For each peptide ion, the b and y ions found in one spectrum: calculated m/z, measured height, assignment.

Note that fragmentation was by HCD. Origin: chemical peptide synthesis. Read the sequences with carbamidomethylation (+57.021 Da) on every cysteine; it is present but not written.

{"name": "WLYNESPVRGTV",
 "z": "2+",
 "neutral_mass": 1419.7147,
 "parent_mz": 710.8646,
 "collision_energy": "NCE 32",
 "msms": {"1234.643": [17, "y11"],"1145.574": [1, "b9"],"1121.559": [100, "y10"],"958.495": [60, "y9"],"844.452": [28, "y8"],"715.410": [62, "y7"],"706.320": [2, "b5"],"628.378": [51, "y6"],"577.277": [2, "b4"],"561.283": [1, "y10++"],"531.325": [2, "y5"],"463.234": [6, "b3"],"432.257": [9, "y4"],"314.692": [1, "y6++"],"300.171": [47, "b2"],"219.134": [1, "y2"],"118.086": [2, "y1"]}}

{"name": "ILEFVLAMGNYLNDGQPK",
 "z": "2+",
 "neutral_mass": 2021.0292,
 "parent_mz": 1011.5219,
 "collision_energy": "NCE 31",
 "msms": {"1666.826": [2, "y15"],"1519.757": [11, "y14"],"1420.689": [52, "y13"],"1307.605": [70, "y12"],"1236.568": [68, "y11"],"1105.527": [100, "y10"],"1048.506": [23, "y9"],"934.463": [16, "y8"],"917.516": [2, "b8"],"786.476": [13, "b7"],"771.400": [27, "y7"],"715.439": [12, "b6"],"658.315": [38, "y6"],"602.355": [44, "b5"],"544.273": [17, "y5"],"503.286": [36, "b4"],"429.246": [50, "y4"],"372.224": [2, "y3"],"356.218": [62, "b3"],"244.166": [82, "y2"],"227.175": [58, "b2"],"147.113": [7, "y1"]}}

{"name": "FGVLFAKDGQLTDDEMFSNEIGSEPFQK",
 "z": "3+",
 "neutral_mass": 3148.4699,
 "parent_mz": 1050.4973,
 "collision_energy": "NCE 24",
 "msms": {"1914.894": [2, "b17"],"1767.826": [5, "b16"],"1636.785": [5, "b15"],"1513.699": [6, "y13"],"1507.743": [3, "b14"],"1502.189": [2, "b27++"],"1392.716": [4, "b13"],"1382.659": [21, "y12"],"1367.121": [5, "y24++"],"1316.100": [5, "b24++"],"1293.587": [4, "y23++"],"1277.689": [5, "b12"],"1258.068": [3, "y22++"],"1251.578": [2, "b23++"],"1235.590": [33, "y11"],"1179.552": [7, "b21++"],"1176.641": [11, "b11"],"1148.558": [18, "y10"],"1123.010": [27, "b20++"],"1063.557": [10, "b10"],"1058.488": [2, "b19++"],"1034.515": [14, "y9"],"1001.467": [5, "b18++"],"957.951": [7, "b17++"],"935.499": [4, "b9"],"905.473": [39, "y8"],"884.417": [13, "b16++"],"878.477": [6, "b8"],"818.896": [28, "b15++"],"792.389": [86, "y7"],"763.450": [3, "b7"],"757.353": [2, "y13++"],"754.375": [10, "b14++"],"735.367": [17, "y6"],"696.862": [3, "b13++"],"691.833": [4, "y12++"],"648.335": [13, "y5"],"639.348": [2, "b12++"],"635.355": [8, "b6"],"564.318": [9, "b5"],"519.293": [100, "y4"],"422.240": [3, "y3"],"417.250": [10, "b4"],"304.166": [20, "b3"],"275.171": [7, "y2"],"205.097": [5, "b2"],"147.113": [9, "y1"]}}